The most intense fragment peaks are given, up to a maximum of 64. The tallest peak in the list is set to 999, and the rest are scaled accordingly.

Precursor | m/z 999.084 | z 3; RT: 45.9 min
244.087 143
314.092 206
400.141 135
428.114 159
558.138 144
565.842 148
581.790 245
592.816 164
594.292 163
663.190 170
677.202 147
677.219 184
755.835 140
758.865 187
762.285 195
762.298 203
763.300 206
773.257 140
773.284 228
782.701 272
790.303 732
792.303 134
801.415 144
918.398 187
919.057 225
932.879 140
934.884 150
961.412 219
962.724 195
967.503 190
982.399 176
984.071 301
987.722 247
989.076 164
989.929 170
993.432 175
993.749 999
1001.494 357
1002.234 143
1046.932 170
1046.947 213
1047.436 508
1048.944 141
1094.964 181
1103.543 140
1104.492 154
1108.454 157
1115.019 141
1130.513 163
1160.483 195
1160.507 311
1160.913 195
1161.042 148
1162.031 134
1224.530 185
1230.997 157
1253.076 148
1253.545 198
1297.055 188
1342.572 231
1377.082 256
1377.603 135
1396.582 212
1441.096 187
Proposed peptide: NEC(+57.02)SGEILNNC(+57.02)C(+57.02)VMEYHQATGTLSAH, 0.65
Assigned peaks: b6 677.219; b7-NH3 773.284; b7 790.303; y16++ 932.879; y17++ 989.929; y18++ 1046.932; y19-NH3++ 1094.964; y21++ 1224.530; y22++ 1253.076; y25++ 1441.096

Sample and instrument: The sample derives from Homo sapiens. The sample: material: esophagogastric junction tissue. Digestion of the proteins employed trypsin. The mass spectrometer was autoflex.